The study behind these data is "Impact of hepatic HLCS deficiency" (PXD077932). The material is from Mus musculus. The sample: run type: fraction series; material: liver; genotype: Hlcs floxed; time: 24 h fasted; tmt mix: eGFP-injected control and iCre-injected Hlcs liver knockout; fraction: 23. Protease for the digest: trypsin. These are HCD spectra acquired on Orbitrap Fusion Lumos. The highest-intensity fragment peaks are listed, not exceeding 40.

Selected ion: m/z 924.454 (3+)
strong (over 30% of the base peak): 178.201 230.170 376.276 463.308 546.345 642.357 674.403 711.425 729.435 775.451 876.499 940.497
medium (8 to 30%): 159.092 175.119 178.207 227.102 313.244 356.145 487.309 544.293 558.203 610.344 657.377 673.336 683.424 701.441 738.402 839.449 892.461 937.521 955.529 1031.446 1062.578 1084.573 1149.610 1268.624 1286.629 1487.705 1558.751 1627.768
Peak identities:
159.092	Imm-W
227.102	internal PE
230.170	intact tag
356.145	internal PEE
376.276	y1
463.308	y2
487.309	internal EK[+229.1629]
546.345	y3-CH4SO
558.203	internal PEESD
610.344	y3
674.403	y4-CH4SO
701.441	a4
711.425	b4-H2O
729.435	b4
738.402	y4
775.451	y5-CH4SO
839.449	y5
876.499	y6-CH4SO
937.521	b6-H2O
940.497	y6
955.529	b6
1062.578	y7-CH4SO
1084.573	b7
1149.610	y8-CH4SO
1268.624	b9-H2O
1286.629	b9
1487.705	b11
1558.751	b12
1627.768	b13-H2O
Possible identities:
  ELEK[+229.1629]PEESDSNASWTTQM[+15.9949]SK[+229.1629] (0.99)
Modified residues: a TMT 6/10/11-plex tag on K4, oxidation on M18 and a TMT 6/10/11-plex tag on K20 | Molecular formula: C111[13C]8H189N27[15N]2O44S | Theoretical neutral mass: 2770.3373 Da | Share of listed intensity explained: 76% | Residues the ladder does not order: E1-K4, P5-E6, S8-D9, S10-N11, S13-W14